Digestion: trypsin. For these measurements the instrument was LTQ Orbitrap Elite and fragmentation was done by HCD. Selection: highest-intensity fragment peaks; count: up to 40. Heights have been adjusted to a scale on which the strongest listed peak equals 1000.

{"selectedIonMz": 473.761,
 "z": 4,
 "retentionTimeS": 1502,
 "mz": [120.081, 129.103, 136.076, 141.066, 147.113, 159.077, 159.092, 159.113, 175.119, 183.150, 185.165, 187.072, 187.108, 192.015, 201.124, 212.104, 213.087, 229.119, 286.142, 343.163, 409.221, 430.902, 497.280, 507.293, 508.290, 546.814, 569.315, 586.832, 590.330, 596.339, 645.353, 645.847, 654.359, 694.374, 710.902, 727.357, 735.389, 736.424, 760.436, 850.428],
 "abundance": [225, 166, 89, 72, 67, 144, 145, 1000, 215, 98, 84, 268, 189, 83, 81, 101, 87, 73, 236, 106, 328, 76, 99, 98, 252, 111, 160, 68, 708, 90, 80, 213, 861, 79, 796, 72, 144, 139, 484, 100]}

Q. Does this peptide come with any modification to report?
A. Nope.

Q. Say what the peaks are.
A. 136.076 -> immonium Y, 159.077 -> internal-GE-28, 159.113 -> a2, 175.119 -> y1, 187.072 -> internal-GE, 187.108 -> b2, 201.124 -> internal-EV-28, 229.119 -> internal-EV, 286.142 -> internal-VGE, 497.280 -> y7^2, 507.293 -> y12^3, 546.814 -> y8^2, 569.315 -> y14^3, 590.330 -> y9^2, 645.353 -> y10-18^2, 645.847 -> y10-17^2, 654.359 -> y10^2, 710.902 -> y11^2, 760.436 -> y12^2

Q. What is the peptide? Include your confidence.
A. SVGEVLQSVLRYEKER
Assignment confidence: 0.99
Alternatives: none close

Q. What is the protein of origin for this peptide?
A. A-kinase anchor protein 3 (Akap3, O88987), residues 827 to 842.